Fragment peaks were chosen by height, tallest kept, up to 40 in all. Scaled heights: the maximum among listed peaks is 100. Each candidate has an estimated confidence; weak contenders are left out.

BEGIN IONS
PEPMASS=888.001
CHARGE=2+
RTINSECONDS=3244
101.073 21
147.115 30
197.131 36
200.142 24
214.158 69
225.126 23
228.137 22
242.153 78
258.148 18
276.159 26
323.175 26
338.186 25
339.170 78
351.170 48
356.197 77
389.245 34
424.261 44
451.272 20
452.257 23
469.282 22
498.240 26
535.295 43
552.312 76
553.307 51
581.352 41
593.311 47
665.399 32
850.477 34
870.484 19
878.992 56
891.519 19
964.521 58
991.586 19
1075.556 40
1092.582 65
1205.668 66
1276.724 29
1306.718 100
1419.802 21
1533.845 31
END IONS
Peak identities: 147.115 is y(1) +K; 276.159 is y(2) +E; 389.245 is y(3) +L; 552.312 is y(4) +Y; 665.399 is y(5) +I; 850.477 is y(7) +GQ; 964.521 is y(8) +N; 1092.582 is y(9) +Q; 1205.668 is y(10) +L; 1306.718 is y(11) +T; 1419.802 is y(12) +I; 1533.845 is y(13) +N; 242.153 is b(2) +QL; 356.197 is b(3) +N; 469.282 is b(4) +I; 258.148 is y(2)-H2O; 1075.556 is y(9)-NH3; 225.126 is b(2)-NH3; 338.186 is b(3)-H2O; 339.170 is b(3)-NH3; 451.272 is b(4)-H2O; 452.257 is b(4)-NH3; 553.307 is b(5)-NH3; 101.073 is a(1); 214.158 is a(2); 878.992 is precursor-H2O^2; 200.142 is int(LN-CO); 228.137 is int(LN)
ID: QLNITLQNGQIYLEK
Match confidence: high
Elemental formula: C79H131N21O25
Matched intensity: 75%
Bond coverage: 12 of 14
Residues the ladder does not order: Q1-L2, G9-Q10

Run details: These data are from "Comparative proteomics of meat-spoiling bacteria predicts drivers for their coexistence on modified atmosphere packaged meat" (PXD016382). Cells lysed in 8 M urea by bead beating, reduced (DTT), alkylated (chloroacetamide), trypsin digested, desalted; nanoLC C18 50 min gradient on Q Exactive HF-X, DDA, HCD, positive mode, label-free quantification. Recorded for this sample: material: bacterial cells; medium: meat simulation medium; time: exponential growth phase. Protease for the digest: trypsin. For these measurements the instrument was Q Exactive HF-X and fragmentation was done by HCD.